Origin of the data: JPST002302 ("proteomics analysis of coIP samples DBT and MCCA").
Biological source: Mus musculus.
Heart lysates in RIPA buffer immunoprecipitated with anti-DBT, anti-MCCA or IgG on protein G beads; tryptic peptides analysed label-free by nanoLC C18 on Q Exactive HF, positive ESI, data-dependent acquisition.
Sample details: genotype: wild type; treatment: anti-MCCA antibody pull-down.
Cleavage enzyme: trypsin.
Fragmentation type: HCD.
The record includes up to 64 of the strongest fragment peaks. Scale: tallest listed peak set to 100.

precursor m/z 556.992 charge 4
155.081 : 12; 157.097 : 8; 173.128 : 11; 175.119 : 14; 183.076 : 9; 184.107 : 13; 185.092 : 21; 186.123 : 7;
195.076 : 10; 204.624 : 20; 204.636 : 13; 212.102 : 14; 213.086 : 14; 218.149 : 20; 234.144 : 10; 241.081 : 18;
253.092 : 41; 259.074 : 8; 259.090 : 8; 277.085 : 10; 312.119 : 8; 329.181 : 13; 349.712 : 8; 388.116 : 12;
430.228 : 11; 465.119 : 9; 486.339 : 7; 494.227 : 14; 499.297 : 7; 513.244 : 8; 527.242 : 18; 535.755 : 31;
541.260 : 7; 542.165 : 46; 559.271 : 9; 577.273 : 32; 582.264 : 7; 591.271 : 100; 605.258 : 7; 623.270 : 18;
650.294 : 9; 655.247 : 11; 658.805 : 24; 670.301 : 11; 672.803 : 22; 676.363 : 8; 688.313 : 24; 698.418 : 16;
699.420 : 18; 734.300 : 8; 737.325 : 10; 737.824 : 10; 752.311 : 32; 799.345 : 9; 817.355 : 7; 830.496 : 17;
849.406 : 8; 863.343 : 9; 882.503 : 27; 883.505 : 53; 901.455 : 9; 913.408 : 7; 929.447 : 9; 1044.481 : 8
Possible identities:
1) HDC(pam)DLLREQYEEEM(ox)EAK [fair]
Ions assigned:
ion	m/z
y2+	218.149
b2+	253.092
y3-H2O+	329.181
y4-CH4SO+	430.228
y4+	494.227
b8++	527.242
b4+	542.165
y5-CH4SO+	559.271
int(REQY)	577.273
b9-H2O++	582.264
b9++	591.271
y5-H2O+	605.258
y5+	623.270
b5+	655.247
b10++	672.803
y6-CH4SO+	688.313
y6-H2O+	734.300
b11++	737.325
b11++ M+1	737.824
y6+	752.311
y7-CH4SO+	817.355
y7-H2O+	863.343